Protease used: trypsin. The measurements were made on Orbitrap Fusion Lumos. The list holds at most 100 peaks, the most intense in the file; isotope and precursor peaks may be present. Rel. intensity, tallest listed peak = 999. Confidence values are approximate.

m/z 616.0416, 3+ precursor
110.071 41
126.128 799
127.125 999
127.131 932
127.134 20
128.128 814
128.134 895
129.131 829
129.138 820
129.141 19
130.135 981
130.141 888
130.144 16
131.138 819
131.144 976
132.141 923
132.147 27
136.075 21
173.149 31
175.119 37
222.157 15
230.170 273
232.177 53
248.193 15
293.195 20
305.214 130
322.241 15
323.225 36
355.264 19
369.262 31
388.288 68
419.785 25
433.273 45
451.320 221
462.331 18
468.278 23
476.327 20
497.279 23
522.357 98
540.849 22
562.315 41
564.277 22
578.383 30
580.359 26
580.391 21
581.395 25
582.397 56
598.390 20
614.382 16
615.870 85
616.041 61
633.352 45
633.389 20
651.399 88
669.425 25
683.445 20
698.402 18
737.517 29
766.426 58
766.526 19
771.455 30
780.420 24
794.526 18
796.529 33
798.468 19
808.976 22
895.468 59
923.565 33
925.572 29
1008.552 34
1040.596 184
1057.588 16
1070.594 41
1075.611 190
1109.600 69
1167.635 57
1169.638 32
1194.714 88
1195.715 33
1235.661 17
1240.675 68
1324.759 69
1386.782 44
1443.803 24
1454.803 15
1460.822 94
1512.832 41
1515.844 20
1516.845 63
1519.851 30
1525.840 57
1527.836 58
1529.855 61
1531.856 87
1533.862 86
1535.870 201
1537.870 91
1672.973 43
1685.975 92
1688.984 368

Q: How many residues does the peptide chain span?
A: A total of 8 residues.

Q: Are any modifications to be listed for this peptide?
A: Yep: a TMTpro tag on the N-terminus, a TMTpro tag on K1 and a TMTpro tag on K8.

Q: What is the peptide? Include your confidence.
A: (+304.21)-K(+304.21)TLEDEAK(+304.21)
Confidence: very strong

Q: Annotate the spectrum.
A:
mz,ion
451.320,y1
522.357,y2
651.399,y3
766.426,y4
895.468,y5
1008.552,y6
1109.600,y7
737.517,b1
369.262,b1^2
419.785,b2^2
476.327,b3^2
540.849,b4^2
1324.759,b6
698.402,b7^2
633.389,y3-H2O
616.041,parent^3
305.214,whole tag
126.128,reporter
127.125,reporter
127.131,reporter
127.134,reporter
128.128,reporter
128.134,reporter
129.131,reporter
129.138,reporter
129.141,reporter
130.135,reporter
130.141,reporter
130.144,reporter
131.138,reporter
131.144,reporter
132.141,reporter
132.147,reporter

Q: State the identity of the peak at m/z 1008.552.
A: The annotation at m/z 1008.552 is y6, which stands for the last 6 residues (LEDEAK), charge 1+.

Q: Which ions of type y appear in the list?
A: y1, y2, y3, y4, y5, y6 and y7.